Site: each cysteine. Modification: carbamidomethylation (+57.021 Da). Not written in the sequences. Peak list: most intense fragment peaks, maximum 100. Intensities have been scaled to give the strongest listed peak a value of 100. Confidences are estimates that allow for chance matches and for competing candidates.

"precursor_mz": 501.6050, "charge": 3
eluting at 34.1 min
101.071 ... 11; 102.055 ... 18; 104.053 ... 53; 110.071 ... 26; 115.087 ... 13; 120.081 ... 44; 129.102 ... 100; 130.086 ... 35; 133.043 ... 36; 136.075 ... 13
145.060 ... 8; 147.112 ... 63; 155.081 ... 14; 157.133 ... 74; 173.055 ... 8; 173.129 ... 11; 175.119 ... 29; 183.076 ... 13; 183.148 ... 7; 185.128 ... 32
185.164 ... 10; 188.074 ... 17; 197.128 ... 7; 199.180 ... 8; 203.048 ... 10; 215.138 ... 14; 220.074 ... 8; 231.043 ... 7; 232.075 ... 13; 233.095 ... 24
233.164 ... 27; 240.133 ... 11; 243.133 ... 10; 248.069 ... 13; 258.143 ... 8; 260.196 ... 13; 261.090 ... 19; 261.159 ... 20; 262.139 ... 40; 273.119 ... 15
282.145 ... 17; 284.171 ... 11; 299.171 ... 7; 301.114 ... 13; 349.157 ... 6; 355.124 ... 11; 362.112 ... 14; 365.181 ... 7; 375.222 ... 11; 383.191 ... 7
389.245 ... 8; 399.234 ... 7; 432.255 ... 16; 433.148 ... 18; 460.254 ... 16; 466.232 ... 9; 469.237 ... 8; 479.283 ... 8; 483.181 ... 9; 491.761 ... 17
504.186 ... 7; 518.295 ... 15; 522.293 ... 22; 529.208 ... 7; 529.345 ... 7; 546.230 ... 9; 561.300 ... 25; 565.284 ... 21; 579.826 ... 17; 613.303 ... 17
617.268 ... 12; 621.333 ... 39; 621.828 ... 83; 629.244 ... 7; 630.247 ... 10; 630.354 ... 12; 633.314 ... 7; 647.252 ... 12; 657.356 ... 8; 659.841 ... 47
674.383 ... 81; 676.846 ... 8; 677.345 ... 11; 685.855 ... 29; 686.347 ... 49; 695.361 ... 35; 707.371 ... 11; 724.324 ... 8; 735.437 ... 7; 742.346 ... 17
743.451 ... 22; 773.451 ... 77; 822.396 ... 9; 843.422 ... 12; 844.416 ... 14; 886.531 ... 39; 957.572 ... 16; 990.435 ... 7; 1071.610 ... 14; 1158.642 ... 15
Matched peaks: y1 +K 147.112, y3 +RE 432.255, y4 +E 561.300, y5 +L 674.383, y6 +V 773.451, y7 +L 886.531, y8 +A 957.572, y8++ 479.283, y9 +N 1071.610, y10 +S 1158.642, y10++ 579.826, y11++ +C 659.841, y12++ +A 695.361, b2 +LA 185.128, b5 +CSN 546.230, b6 +A 617.268, y1-H2O 129.102, y1-NH3 130.086, y2-H2O 258.143, y5-NH3 657.356, y12-H2O++ 686.347, b5-NH3 529.208, a2 157.133, SNA internal 273.119, NAL internal 299.171, CSN internal 362.112, LER internal 399.234, ACSN internal 433.148, imm(E) 102.055, imm(C(cam)) 133.043
Ranking:
* LACSNALVLEREK (confidence 0.99)
Modified residues: only the fixed ones | Molecular formula: C63H111N19O21S | Precursor mass error: +0.6 ppm | Explained intensity: 45% | Bonds covered: 11 of 12 | Taxon: Homo sapiens | Measured neutral mass: 1501.793 Da | Order taken from the database: R11-E12

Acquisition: The sample is from Homo sapiens. The sample: material: ejaculated spermatozoa. Proteolysis was carried out with trypsin. These are HCD spectra.